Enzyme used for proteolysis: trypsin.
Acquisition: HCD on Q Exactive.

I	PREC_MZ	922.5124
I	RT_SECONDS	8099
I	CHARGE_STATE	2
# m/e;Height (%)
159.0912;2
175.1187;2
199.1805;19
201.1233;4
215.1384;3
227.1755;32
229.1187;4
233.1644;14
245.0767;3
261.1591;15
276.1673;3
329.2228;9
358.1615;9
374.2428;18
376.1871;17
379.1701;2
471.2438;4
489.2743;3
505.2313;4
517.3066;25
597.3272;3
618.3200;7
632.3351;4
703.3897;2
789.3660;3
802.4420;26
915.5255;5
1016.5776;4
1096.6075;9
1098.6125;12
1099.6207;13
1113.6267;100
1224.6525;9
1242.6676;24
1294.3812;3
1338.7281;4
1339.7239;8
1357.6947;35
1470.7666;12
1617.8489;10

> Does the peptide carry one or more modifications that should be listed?
No, there is none to report.

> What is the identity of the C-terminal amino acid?
R, arginine.

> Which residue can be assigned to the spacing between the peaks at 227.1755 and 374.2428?
A residue mass of 147.0684, that of phenylalanine (F), matches the observed gap of 147.0673.

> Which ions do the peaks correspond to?
ion	m/z
y10	1113.6267
y12	1357.6947
b2	227.1755
y7	802.4420
y4	517.3066
y11	1242.6676
a2	199.1805
b3	374.2428
int FLD	376.1871
int LF	261.1591
int LF-CO	233.1644
y13	1470.7666
y14	1617.8489
y10-NH3	1096.6075
y11-H2O	1224.6525
int LDE	358.1615
y8	915.5255
int FLDE	505.2313
y9	1016.5776
y5	632.3351
int LD	229.1187
int LD-CO	201.1233
int LFLD	489.2743
y2	276.1673
int PTLGLD	597.3272
int TL	215.1384
int DE	245.0767
y1	175.1187

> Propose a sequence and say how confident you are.
ILFLDEPTLGLDIQTR
Estimated confidence: almost certain
Lower-ranked matches: none

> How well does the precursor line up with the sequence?
The computed m/z is 922.5118; the error is therefore +0.6 ppm.

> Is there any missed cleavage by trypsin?
It has none.

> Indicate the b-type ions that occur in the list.
b2 and b3.